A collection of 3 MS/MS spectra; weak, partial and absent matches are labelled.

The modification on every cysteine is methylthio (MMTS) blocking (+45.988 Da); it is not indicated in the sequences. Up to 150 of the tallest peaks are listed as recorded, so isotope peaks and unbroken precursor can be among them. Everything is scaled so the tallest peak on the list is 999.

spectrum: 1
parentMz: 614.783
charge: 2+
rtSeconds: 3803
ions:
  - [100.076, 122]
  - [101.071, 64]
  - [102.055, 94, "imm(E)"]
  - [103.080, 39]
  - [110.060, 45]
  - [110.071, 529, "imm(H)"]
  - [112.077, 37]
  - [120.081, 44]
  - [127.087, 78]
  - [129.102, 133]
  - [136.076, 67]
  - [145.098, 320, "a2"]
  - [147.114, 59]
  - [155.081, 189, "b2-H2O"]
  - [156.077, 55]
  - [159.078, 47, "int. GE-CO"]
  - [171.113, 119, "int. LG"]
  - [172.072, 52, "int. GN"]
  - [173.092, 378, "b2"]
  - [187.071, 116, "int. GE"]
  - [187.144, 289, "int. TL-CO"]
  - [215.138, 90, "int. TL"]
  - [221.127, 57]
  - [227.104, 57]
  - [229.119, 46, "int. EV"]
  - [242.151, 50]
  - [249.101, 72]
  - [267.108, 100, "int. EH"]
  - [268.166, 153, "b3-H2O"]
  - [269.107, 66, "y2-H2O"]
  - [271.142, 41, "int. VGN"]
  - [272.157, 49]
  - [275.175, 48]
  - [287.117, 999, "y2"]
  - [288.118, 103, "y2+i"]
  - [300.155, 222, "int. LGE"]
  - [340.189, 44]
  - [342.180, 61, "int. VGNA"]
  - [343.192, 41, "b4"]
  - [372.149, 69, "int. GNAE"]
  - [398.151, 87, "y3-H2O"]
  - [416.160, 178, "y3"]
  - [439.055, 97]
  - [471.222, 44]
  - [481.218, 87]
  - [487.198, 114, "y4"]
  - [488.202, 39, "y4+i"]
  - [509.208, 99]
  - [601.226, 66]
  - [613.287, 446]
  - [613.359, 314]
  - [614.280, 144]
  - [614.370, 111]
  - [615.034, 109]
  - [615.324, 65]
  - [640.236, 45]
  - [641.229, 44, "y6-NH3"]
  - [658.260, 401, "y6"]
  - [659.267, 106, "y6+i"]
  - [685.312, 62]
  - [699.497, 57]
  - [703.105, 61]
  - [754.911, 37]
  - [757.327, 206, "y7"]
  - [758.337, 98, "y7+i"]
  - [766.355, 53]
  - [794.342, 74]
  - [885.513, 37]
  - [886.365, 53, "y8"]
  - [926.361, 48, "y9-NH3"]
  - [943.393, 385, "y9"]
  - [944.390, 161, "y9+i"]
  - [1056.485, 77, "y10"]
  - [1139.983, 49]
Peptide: ATLGEVGNAEHM (very high)
PTMs: none; Monoisotopic mass: 1227.5554 Da; Cleavages seen: 8 of 11; Order not shown by the fragments: A1-T2, G7-N8, H11-M12

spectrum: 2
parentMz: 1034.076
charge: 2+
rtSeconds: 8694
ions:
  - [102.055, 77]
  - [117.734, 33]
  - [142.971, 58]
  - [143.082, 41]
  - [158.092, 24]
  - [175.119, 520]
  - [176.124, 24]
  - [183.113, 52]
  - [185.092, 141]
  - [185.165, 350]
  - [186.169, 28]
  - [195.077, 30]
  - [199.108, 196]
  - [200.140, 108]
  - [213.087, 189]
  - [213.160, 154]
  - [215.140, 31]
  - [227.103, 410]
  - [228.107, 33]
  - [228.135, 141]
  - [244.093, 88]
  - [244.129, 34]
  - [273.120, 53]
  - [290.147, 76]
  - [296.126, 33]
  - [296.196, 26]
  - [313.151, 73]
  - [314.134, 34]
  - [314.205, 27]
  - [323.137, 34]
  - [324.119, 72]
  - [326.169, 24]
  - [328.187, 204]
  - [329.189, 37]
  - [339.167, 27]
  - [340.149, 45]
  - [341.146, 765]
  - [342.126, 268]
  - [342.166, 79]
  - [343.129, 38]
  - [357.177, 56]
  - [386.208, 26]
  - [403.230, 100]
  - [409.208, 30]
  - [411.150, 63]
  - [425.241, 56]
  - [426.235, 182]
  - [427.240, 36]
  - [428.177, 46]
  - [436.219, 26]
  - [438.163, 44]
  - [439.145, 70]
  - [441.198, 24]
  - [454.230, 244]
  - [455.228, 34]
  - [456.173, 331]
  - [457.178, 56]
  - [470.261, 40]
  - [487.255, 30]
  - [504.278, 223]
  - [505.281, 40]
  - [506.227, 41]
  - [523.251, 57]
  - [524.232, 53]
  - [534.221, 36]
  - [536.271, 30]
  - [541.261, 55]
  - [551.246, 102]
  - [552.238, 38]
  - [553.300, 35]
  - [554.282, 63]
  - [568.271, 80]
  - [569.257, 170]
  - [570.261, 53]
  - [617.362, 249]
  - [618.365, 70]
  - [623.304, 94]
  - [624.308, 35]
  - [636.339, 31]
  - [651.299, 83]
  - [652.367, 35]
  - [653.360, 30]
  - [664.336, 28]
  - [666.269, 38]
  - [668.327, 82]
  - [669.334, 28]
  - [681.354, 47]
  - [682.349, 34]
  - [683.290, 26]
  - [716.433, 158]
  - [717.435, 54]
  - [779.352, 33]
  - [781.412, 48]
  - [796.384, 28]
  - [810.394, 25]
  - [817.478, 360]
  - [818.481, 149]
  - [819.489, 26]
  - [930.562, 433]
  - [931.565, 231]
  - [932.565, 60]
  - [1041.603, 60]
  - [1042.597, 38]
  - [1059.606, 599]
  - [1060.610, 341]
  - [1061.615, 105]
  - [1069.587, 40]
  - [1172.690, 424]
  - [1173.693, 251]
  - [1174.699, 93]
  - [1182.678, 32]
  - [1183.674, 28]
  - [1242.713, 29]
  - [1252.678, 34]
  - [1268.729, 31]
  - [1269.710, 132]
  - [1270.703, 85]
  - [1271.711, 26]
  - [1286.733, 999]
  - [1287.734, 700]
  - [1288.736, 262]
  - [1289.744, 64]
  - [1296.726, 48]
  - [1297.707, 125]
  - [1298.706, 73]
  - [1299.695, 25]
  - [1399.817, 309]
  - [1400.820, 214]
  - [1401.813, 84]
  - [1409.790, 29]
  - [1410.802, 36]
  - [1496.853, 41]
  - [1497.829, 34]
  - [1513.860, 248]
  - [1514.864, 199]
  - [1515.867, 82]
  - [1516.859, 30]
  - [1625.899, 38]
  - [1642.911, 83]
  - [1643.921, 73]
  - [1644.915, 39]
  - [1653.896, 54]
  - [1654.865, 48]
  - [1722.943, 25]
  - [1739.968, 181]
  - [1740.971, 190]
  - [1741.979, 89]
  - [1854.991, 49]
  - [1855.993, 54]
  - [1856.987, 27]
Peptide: no reliable match

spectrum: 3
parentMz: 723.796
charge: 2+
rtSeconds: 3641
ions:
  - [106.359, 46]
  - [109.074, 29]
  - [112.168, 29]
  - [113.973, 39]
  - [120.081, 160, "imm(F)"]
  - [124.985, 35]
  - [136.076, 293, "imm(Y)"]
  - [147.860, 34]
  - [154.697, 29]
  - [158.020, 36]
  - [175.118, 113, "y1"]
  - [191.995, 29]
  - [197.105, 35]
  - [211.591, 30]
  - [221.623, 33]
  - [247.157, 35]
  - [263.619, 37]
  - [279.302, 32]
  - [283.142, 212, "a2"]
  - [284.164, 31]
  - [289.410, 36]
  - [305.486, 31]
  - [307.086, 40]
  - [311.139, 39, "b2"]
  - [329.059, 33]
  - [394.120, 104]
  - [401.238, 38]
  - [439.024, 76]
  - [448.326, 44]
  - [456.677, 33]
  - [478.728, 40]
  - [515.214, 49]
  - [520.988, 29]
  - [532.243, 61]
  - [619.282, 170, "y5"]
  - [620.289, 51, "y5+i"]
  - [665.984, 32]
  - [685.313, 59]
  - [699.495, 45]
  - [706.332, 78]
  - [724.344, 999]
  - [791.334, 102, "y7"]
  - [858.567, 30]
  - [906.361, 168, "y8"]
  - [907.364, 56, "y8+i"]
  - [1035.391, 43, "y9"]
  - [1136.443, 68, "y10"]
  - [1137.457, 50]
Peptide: YFTEN[Deamidated]GDSPMER (very high)
PTMs: deamidation on N5; Monoisotopic mass: 1445.5769 Da; Cleavages seen: 6 of 11; Order not shown by the fragments: Y1-F2, G6-D7, S8-E11

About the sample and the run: Protease: trypsin. Peptides were fragmented with HCD and the spectra were recorded on LTQ Orbitrap Velos.